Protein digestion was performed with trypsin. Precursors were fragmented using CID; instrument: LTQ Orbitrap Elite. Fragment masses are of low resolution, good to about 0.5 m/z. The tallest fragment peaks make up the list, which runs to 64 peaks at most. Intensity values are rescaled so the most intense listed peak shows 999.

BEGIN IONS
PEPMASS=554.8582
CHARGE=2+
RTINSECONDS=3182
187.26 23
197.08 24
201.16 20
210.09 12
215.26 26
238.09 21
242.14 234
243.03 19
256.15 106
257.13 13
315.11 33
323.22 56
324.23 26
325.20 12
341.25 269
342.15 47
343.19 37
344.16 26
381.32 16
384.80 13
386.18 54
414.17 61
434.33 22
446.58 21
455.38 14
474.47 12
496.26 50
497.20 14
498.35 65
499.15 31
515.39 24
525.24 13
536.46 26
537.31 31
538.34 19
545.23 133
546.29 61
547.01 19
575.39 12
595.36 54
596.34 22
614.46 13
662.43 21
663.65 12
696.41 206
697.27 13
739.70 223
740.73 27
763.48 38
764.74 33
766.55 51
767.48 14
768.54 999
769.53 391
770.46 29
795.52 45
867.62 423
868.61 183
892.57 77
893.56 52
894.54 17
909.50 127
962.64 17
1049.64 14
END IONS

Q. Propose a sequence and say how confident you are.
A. IKVPTAGVPVK
Certainty: high, 99%

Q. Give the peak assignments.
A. 242.14 b2, 323.22 b3-H2O, 341.25 b3, 434.33 y9²⁺, 498.35 y10²⁺, 766.55 b8, 767.48 b8 iso1, 768.54 y8, 769.53 y8 iso1, 867.62 y9, 868.61 y9 iso1

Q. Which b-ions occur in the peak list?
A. b2, b3 and b8.

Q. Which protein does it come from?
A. Morphogenetic protein associated with SpoVID (HNR31_000388, A0A7W0BWN2), residues 45 to 55.

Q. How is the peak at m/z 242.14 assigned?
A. The peak at m/z 242.14 is the ion b2, which here means the first 2 residues (IK), charge 1+.